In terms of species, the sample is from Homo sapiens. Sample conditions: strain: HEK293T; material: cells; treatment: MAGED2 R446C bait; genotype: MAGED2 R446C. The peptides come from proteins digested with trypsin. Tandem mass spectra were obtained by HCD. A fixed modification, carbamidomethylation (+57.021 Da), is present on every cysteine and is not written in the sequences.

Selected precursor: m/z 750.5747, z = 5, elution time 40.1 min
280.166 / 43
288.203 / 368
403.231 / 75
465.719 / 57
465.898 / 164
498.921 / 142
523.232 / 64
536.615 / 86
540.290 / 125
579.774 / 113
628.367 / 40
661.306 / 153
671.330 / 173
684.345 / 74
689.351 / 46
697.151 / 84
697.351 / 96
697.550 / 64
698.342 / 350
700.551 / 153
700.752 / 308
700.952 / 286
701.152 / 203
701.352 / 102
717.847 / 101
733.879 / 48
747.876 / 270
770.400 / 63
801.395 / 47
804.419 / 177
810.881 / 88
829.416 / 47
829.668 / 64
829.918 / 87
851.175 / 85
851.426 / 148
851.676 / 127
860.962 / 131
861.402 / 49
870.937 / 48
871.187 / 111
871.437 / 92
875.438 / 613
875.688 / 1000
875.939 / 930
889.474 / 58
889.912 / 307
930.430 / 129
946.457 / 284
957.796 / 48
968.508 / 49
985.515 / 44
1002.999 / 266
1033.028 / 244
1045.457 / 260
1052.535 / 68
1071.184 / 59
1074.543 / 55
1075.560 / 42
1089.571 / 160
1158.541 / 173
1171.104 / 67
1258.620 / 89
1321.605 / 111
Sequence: SYPSLTTKVEESGEHVILGTGELYLDCVMHDLR
Match confidence: secure
Molecular formula: C163H258N42O55S2 | Calculated monoisotopic mass: 3747.8124 Da | Precursor mass error: +6.6 ppm | Intensity explained: 40% | Backbone bonds with an ion: 18 of 32 | Protein match: 116 kDa U5 small nuclear ribonucleoprotein component (EFTUD2, Q15029) | Location: 613-645 | Measured neutral mass: 3747.837 Da | Order not fixed by the main ion series: S1-Y2, P3-K8, V9-H15, G21-E22, L32-R33
Marked peaks:
288.203 → y2
403.231 → y3
465.719 → y7++
523.232 → y8++
540.290 → y4
579.774 → y9++
628.367 → int(PSLTTK)
661.306 → y10++
671.330 → y5
700.551 → y31^5
700.752 → y31^5 iso1
700.952 → y31^5 iso2
701.152 → y31^5 iso3
717.847 → y11++
770.400 → y6
810.881 → y13++
861.402 → y14++
889.912 → y15++
930.430 → y7
946.457 → y16++
957.796 → y25+++
1002.999 → y17++
1045.457 → y8
1052.535 → y18++
1158.541 → y9
1321.605 → y10